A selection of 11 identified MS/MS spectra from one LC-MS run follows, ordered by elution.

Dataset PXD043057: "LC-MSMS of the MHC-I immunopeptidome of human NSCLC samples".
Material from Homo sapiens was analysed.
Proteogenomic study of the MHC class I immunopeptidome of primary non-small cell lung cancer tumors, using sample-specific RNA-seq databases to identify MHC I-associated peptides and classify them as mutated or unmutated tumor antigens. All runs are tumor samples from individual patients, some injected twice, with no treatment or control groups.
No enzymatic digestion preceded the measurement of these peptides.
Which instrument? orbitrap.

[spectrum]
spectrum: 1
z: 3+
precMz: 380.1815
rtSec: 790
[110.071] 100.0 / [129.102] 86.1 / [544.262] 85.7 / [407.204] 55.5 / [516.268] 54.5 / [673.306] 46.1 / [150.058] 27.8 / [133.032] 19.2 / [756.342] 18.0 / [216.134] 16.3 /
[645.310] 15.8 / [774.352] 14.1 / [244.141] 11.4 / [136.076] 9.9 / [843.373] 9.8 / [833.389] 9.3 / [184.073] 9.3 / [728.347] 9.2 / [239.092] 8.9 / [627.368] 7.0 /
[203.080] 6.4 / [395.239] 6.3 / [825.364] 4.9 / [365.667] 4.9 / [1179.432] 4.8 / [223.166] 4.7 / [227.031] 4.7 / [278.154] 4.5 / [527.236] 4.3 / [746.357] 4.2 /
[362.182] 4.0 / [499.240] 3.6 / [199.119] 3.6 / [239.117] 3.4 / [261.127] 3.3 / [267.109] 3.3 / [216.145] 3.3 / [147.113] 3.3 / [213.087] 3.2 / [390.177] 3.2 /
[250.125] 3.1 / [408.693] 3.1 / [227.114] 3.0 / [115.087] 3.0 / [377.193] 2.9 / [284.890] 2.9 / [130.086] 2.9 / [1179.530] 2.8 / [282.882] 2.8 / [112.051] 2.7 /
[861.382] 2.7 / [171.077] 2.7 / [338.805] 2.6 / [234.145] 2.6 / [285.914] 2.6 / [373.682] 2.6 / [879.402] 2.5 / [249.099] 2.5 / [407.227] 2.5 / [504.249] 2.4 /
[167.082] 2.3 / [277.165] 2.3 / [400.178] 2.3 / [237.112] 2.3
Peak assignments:
imm. H	110.071
imm. Y	136.076
y(1)	150.058
internal-SK	216.134
a(2)	216.145
b(2)-NH3	227.114
b(2)	244.141
internal-HE-H2O	249.099
y(2)-NH3	261.127
internal-HE	267.109
y(2)	278.154
b(3)-NH3	390.177
b(3)	407.204
a(4)	516.268
b(4)-NH3	527.236
b(4)	544.262
a(5)	645.310
b(5)	673.306
a(6)	746.357
b(6)-H2O	756.342
b(6)	774.352
a(7)	833.389
b(7)-H2O	843.373
b(7)	861.382
Match: RSYHETSKM (confident)

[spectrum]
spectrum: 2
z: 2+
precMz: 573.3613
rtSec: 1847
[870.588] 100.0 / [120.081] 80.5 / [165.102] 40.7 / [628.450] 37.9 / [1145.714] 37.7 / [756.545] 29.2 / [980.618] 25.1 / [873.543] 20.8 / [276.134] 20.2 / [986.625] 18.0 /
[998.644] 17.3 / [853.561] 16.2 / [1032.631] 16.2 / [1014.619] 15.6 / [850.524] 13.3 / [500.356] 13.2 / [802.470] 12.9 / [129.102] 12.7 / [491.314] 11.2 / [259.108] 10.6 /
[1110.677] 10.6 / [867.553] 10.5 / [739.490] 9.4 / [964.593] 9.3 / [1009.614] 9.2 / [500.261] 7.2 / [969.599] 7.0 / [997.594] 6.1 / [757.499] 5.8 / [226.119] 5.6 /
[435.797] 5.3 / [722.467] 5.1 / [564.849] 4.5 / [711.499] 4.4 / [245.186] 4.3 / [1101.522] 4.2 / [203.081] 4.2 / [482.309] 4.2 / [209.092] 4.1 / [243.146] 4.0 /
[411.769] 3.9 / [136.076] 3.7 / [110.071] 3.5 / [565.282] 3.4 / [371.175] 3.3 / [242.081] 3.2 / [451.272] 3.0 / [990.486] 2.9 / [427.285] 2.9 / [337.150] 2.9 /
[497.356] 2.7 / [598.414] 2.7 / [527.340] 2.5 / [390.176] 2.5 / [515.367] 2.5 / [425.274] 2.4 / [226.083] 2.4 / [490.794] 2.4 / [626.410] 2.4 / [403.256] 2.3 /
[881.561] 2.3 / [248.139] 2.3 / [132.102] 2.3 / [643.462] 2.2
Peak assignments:
imm. F	120.081
y(1)	132.102
internal-NK	243.146
y(2)	245.186
a(2)	248.139
b(2)-NH3	259.108
b(2)	276.134
b(3)	390.176
y(7)-NH3 2+	427.285
y(7) 2+	435.797
b(7) 2+	451.272
y(8)-NH3 2+	491.314
internal-KRVL	497.356
b(4)-H2O	500.261
y(4)	500.356
internal-NKKR	527.340
precursor-NH3 2+	564.849
y(5)	628.450
y(6)	756.545
b(6)	802.470
y(7)-NH3	853.561
y(7)	870.588
a(8)	986.625
b(8)-NH3	997.594
y(8)	998.644
b(8)	1014.619
precursor	1145.714
Match: FQNKKRVLL (confident)

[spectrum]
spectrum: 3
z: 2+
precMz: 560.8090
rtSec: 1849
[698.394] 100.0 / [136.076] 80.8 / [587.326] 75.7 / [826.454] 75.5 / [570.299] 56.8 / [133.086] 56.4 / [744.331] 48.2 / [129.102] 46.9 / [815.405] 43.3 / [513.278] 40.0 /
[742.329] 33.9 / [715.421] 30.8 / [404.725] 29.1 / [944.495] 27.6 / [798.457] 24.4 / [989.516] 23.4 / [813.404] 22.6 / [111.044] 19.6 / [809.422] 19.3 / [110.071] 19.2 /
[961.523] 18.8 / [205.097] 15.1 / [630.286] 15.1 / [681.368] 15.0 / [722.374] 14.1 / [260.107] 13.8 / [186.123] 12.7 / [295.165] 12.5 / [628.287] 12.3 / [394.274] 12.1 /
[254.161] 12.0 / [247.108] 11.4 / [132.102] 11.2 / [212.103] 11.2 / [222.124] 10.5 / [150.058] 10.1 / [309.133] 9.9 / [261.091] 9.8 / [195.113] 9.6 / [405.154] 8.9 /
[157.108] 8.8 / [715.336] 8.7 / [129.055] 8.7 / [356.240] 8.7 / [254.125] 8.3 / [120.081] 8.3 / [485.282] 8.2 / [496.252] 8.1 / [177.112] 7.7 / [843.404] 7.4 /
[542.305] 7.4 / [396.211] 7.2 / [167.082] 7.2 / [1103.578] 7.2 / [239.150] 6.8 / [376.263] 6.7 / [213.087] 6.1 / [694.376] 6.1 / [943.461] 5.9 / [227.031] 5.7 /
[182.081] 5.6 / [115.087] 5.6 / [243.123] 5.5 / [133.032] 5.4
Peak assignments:
y(1)	132.102
imm. Y	136.076
b(2)-NH3	254.125
y(2)	295.165
a(3)	356.240
b(7)-H2O 2+	404.725
a(4)	485.282
b(4)-NH3	496.252
b(4)	513.278
a(5)	542.305
b(5)	570.299
b(6)-NH3	681.368
b(6)	698.394
a(7)	798.457
b(7)-NH3	809.422
b(7)	826.454
a(8)	961.523
b(8)	989.516
Match: RNIEGKQYL (confident)

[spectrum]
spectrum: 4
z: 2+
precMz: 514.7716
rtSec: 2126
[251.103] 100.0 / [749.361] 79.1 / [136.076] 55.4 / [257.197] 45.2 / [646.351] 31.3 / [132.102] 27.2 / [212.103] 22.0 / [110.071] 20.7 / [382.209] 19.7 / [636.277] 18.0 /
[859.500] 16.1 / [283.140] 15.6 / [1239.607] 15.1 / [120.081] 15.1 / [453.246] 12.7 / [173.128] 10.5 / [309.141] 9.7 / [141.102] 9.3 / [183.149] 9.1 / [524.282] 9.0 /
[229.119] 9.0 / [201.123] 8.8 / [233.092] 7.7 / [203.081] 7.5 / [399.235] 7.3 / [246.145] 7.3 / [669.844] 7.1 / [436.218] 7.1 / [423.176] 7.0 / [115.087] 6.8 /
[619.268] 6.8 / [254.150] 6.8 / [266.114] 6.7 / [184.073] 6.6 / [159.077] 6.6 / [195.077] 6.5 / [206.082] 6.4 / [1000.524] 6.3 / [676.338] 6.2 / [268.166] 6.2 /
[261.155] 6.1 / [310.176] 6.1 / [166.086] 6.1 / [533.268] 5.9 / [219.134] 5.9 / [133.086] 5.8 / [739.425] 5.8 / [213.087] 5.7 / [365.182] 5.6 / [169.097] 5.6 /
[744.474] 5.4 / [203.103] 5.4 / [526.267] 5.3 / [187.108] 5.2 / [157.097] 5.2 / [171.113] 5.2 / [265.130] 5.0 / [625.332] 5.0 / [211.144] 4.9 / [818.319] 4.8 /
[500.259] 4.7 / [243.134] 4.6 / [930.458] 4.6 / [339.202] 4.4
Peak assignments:
y(1)	132.102
b(2)-NH3	195.077
b(2)	212.103
y(2)-NH3	229.119
y(2)	246.145
b(3)-H2O	265.130
b(3)-NH3	266.114
b(3)	283.140
b(4)-NH3	365.182
b(4)	382.209
b(5)-NH3	436.218
b(5)	453.246
b(6)	524.282
b(7)	625.332
Match: NPAVAATSANL (confident)

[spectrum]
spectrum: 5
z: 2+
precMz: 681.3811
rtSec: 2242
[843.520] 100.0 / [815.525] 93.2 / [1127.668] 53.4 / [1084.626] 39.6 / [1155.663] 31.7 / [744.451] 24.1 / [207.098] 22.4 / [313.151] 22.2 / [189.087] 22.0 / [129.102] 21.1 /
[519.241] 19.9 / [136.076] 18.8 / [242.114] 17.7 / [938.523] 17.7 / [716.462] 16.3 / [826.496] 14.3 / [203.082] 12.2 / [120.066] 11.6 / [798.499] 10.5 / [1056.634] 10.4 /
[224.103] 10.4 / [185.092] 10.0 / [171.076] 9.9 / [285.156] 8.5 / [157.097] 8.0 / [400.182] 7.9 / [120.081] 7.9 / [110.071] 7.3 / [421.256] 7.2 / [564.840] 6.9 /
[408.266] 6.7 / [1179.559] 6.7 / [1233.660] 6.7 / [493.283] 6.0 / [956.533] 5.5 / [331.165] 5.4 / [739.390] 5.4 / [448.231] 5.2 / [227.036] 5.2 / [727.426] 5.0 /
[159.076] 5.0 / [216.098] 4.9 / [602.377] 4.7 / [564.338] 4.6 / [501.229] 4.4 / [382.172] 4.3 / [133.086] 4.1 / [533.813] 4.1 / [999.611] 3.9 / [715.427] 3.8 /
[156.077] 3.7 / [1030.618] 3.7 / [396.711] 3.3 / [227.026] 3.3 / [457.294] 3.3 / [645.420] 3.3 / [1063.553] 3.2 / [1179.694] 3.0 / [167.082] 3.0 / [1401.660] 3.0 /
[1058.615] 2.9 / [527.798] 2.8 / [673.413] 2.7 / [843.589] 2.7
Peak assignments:
y(1)	120.066
imm. F	120.081
internal-PS-CO	157.097
internal-AS	159.076
internal-PS-H2O	167.082
internal-PS	185.092
y(2)-H2O	189.087
y(2)	207.098
internal-SGA	216.098
internal-PSG-H2O	224.103
internal-PSG	242.114
internal-PSGA	313.151
internal-PSGAS	400.182
y(6)-H2O	501.229
y(6)	519.241
b(11)-H2O 2+	533.813
b(5)	602.377
a(6)	645.420
b(6)	673.413
a(7)	716.462
b(7)-NH3	727.426
b(7)	744.451
a(8)	815.525
b(8)-NH3	826.496
b(8)	843.520
a(11)	1056.634
y(11)	1063.553
b(11)	1084.626
a(12)	1127.668
b(12)	1155.663
y(13)	1233.660
Match: KGLFRAAVPSGAST (confident)

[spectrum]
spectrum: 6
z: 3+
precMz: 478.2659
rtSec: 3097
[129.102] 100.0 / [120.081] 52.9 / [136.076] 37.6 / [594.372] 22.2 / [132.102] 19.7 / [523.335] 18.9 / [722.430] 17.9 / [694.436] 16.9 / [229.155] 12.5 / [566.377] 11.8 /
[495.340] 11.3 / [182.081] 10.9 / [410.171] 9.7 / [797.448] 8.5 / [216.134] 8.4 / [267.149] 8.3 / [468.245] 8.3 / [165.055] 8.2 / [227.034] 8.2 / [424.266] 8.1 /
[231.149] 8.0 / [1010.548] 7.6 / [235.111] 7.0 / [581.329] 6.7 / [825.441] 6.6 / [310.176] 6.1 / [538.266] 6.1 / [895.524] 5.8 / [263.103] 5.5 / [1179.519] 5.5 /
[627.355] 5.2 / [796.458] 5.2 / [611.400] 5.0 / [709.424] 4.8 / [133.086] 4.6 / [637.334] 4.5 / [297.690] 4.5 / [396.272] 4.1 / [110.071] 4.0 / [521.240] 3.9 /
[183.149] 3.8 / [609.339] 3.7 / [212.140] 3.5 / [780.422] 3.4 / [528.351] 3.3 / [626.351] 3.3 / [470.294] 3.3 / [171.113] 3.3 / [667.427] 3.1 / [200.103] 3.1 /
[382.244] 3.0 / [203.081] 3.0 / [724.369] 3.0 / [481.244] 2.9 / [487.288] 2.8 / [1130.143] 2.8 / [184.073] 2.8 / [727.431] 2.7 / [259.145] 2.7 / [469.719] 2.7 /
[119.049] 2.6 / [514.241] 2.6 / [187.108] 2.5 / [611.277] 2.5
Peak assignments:
imm. F	120.081
imm. Y	136.076
y(1)	182.081
b(2)-NH3	259.145
y(2)	310.176
internal-FFD	410.171
y(4)	468.245
b(4)-NH3	521.240
b(4)	538.266
y(5)	581.329
a(5)	609.339
b(5)	637.334
y(6)	709.424
b(6)	724.369
y(7)	796.458
y(8)	895.524
y(9)	1010.548
Match: KFFDVSKLGTKY (confident)
Probable co-eluting peptide: RPGLVAQCL, 2+, precursor 478.77. Ions: y(1) 132.102, y(2) 235.111, b(4) 424.266, b(5) 523.335, b(6) 594.372, b(7) 722.430, b(8) 825.441

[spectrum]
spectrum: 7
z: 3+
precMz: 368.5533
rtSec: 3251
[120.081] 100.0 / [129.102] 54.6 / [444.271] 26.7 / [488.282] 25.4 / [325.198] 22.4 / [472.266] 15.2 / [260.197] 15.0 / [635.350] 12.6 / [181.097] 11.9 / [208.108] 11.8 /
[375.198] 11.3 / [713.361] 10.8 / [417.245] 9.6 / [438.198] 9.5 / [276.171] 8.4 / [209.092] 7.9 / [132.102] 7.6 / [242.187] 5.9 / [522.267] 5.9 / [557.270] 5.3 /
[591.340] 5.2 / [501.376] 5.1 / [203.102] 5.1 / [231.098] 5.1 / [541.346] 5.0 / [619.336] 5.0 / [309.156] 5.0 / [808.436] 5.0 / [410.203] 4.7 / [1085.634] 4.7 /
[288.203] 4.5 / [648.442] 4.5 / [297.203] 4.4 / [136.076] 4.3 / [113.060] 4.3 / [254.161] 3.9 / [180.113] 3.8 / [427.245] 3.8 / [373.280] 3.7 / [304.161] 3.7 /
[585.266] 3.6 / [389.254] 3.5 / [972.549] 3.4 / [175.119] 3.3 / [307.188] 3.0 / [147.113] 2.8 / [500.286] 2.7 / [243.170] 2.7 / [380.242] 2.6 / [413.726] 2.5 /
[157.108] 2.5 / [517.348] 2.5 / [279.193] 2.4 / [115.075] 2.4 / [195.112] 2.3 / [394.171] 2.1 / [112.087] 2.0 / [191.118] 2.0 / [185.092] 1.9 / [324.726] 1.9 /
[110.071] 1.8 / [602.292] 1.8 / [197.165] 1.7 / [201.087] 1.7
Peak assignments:
imm. F	120.081
y(1)	132.102
b(2)-H2O	208.108
b(2)-NH3	209.092
y(2)-H2O	242.187
y(2)-NH3	243.170
y(2)	260.197
b(3)-H2O	309.156
y(5) 2+	324.726
y(3)	373.280
y(6)-H2O 2+	380.242
internal-FKI	389.254
b(7)-H2O 2+	413.726
b(4)-H2O	438.198
y(4)	501.376
internal-FKIK	517.348
b(5)-H2O	585.266
y(5)	648.442
b(6)-H2O	713.361
b(8)	972.549
Match: QPTEFKIKL (confident)
Probable co-eluting peptide: RPAFFAERL, 3+, precursor 369.54. Ions: b(2) 254.161, y(2) 288.203, b(3) 325.198, y(3) 417.245, b(4) 472.266, y(4) 488.282, b(5) 619.336, y(5) 635.350

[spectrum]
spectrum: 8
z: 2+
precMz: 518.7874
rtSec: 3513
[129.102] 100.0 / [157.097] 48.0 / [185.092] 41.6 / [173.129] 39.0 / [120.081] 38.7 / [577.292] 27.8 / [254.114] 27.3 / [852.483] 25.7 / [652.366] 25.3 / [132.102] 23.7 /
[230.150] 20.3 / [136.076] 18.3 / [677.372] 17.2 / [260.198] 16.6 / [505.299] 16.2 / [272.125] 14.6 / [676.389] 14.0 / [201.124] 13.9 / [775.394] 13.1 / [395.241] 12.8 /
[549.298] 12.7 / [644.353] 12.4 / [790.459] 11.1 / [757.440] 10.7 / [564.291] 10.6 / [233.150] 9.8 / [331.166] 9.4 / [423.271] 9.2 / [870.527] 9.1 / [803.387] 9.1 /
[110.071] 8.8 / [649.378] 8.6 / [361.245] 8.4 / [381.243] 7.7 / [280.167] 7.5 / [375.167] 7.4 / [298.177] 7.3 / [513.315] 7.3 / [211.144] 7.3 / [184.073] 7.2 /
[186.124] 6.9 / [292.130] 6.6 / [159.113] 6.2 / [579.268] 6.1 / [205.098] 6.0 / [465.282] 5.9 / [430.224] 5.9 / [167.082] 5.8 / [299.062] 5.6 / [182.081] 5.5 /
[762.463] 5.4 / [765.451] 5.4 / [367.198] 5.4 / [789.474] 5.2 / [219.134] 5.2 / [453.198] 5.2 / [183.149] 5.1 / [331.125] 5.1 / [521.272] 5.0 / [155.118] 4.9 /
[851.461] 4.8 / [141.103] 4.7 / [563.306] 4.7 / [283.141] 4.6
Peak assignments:
imm. F	120.081
y(1)	132.102
a(2)	157.097
b(2)-H2O	167.082
b(2)	185.092
b(3)-H2O	254.114
y(2)	260.198
b(3)	272.125
internal-PSL-H2O	280.167
internal-FGS	292.130
internal-PSL	298.177
y(3)	361.245
b(4)-H2O	367.198
y(5)	505.299
y(6)	652.366
y(7)	765.451
y(8)	852.483
Match: SPSLFGSTKL (confident)

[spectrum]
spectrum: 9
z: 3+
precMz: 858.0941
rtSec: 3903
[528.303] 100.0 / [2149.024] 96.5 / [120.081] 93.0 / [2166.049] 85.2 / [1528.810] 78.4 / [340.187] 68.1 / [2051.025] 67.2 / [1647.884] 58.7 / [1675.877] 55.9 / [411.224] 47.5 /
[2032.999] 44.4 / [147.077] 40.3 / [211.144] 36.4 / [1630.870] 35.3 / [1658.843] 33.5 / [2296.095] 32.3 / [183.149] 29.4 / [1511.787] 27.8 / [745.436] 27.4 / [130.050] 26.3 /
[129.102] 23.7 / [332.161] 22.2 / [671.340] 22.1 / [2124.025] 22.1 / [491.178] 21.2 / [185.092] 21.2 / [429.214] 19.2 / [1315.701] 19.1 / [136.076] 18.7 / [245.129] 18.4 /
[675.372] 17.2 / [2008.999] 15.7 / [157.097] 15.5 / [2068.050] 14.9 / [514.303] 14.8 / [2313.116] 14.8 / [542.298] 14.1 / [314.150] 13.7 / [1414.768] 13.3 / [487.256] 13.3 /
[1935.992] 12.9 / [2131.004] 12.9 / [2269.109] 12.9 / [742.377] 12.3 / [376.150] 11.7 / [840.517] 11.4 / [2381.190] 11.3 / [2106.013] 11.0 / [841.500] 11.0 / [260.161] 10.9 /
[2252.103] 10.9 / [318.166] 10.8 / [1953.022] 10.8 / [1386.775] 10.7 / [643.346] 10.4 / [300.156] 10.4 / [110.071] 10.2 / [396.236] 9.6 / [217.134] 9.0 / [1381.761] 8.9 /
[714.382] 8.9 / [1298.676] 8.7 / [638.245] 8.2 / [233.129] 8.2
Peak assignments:
imm. F	120.081
internal-GV-CO	129.102
y(1)-NH3	130.050
imm. Y	136.076
y(1)	147.077
internal-GV	157.097
internal-FP-CO	217.134
internal-FP	245.129
y(2)	260.161
internal-PYD	376.150
internal-PYDD	491.178
internal-PYDDF	638.245
b(5)-NH3	714.382
b(11)-NH3	1298.676
b(11)	1315.701
a(12)	1386.775
b(12)	1414.768
b(13)-NH3	1511.787
b(13)	1528.810
a(14)	1647.884
b(14)-NH3	1658.843
b(14)	1675.877
b(16)	1935.992
b(17)-H2O	2032.999
b(17)	2051.025
b(18)-NH3	2149.024
b(18)	2166.049
y(19)	2269.109
b(19)-NH3	2296.095
b(19)	2313.116
Match: FRRRDTAQQGVVNFPYDDFIQ (confident)

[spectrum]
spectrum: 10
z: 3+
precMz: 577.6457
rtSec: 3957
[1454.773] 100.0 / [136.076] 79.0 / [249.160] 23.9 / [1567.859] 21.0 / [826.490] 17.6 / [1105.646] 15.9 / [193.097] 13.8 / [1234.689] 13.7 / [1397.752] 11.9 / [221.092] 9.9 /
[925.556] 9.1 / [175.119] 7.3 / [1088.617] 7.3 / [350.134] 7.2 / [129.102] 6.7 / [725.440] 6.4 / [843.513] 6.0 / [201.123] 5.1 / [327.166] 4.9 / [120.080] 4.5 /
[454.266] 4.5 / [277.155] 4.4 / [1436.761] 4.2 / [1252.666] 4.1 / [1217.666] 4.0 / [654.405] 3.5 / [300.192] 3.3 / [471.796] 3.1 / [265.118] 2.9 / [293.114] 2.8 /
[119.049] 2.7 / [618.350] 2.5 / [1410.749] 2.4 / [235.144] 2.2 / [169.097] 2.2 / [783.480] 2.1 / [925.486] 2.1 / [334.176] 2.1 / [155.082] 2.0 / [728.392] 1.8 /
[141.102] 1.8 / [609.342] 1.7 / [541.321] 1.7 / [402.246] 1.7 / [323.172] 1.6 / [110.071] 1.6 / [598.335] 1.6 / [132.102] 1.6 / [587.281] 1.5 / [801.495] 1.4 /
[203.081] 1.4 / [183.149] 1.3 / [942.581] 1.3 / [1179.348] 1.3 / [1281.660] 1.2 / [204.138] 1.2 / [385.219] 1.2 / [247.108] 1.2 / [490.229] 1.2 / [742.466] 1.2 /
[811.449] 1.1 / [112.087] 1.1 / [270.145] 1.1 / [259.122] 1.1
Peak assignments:
imm. R-NH3	112.087
imm. Y	136.076
y(1)	175.119
internal-GY-CO	193.097
internal-VT	201.123
internal-GY	221.092
a(2)	249.160
internal-YE-CO	265.118
b(2)	277.155
internal-YE	293.114
b(3)	334.176
internal-GYE	350.134
y(3)-NH3	385.219
y(3)	402.246
y(8) 2+	471.796
y(4)-NH3	541.321
y(5)-NH3	654.405
y(6)-NH3	725.440
y(6)	742.466
y(7)-NH3	826.490
y(7)	843.513
y(8)-NH3	925.556
y(8)	942.581
y(9)-NH3	1088.617
y(9)	1105.646
y(10)-NH3	1217.666
y(10)	1234.689
y(11)	1397.752
y(12)-H2O	1436.761
y(12)	1454.773
y(13)	1567.859
Match: YLGYEYVTAIRNLR (confident)

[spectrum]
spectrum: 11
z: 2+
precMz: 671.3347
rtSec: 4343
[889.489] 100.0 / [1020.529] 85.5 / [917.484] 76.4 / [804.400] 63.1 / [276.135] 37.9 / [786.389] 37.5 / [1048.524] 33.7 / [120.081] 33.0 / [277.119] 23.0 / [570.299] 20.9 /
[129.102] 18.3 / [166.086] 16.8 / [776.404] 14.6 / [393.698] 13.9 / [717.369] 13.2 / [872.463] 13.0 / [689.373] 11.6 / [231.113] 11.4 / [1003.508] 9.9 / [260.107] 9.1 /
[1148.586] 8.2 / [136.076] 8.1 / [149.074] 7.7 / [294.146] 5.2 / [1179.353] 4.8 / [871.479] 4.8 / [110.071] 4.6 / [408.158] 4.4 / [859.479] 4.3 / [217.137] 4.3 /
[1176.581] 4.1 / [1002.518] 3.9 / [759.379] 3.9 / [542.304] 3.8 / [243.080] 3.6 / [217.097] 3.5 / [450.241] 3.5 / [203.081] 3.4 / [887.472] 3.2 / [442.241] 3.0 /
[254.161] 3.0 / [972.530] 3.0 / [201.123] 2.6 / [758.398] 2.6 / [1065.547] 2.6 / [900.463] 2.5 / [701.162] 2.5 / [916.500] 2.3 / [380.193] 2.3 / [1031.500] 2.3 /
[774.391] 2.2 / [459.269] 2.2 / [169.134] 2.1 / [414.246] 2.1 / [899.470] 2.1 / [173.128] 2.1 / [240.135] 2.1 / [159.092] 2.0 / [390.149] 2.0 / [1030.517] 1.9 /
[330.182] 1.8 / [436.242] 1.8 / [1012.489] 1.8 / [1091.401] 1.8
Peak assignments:
imm. F	120.081
y(1)	166.086
internal-SL-CO	173.128
internal-SL	201.123
b(2)	254.161
internal-MQ	260.107
y(2)-H2O	276.135
y(2)-NH3	277.119
y(2)	294.146
b(7)-H2O 2+	393.698
y(3)-NH3	408.158
a(4)	414.246
b(4)	442.241
b(8)-H2O 2+	450.241
a(5)	542.304
b(5)	570.299
a(6)	689.373
b(6)	717.369
a(7)	776.404
b(7)-H2O	786.389
b(7)	804.400
a(8)	889.489
b(8)-H2O	899.470
b(8)-NH3	900.463
b(8)	917.484
a(9)	1020.529
b(9)-H2O	1030.517
b(9)-NH3	1031.500
b(9)	1048.524
a(10)	1148.586
b(10)	1176.581
Match: RPSTQFSLMQF (confident)